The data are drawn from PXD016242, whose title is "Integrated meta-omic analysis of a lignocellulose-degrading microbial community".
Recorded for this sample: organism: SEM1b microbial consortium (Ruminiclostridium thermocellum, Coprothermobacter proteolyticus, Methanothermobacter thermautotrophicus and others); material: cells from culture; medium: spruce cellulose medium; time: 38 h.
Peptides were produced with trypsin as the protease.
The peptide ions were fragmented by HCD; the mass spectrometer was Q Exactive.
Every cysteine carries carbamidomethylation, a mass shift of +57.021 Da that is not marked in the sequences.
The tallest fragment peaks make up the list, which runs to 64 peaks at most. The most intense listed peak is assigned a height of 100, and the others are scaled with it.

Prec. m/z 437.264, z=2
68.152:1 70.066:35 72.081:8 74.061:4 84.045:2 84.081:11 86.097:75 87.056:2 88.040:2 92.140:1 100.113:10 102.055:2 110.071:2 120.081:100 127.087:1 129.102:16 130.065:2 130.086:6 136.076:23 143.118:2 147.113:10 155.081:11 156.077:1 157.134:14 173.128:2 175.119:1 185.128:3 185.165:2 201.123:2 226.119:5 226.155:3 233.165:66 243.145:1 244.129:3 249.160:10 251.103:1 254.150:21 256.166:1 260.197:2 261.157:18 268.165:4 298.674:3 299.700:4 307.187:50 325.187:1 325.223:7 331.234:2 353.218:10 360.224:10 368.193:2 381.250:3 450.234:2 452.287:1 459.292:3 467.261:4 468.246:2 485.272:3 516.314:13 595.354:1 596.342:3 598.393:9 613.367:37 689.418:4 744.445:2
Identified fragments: imm(P) = 70.066; imm(V) = 72.081; imm(K-NH3) = 84.081; imm(L/I) = 86.097; imm(N) = 87.056; imm(F) = 120.081; int(PG-CO) = 127.087; y1-H2O = 129.102; y1-NH3 = 130.086; y1 = 147.113; int(PG) = 155.081; a2 = 233.165; y2-H2O = 243.145; y2-NH3 = 244.129; int(PGV) = 254.150; int(GVV) = 256.166; b2 = 261.157; int(LPG) = 268.165; y6-NH3(2+) = 298.674; y6(2+) = 307.187; int(PGVV) = 353.218; y3 = 360.224; y4 = 459.292; int(PGVVN) = 467.261; y5 = 516.314; b6-H2O = 595.354; y6-NH3 = 596.342; b6 = 613.367
Call: FLPGVVNK, probability 99%
Modified residues: none; Chemical formula: C42H68N10O10; Calculated monoisotopic mass: 872.5120 Da; Matched intensity: 79%; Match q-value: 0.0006; Protein: Methylenetetrahydrofolate--tRNA-(uracil-5-)-methyltransferase TrmFO (trmFO, B5Y8G1); Location: 313-320; Taxon: Coprothermobacter proteolyticus; Measured neutral mass: 872.513 Da; Stretches of unproven order: F1-L2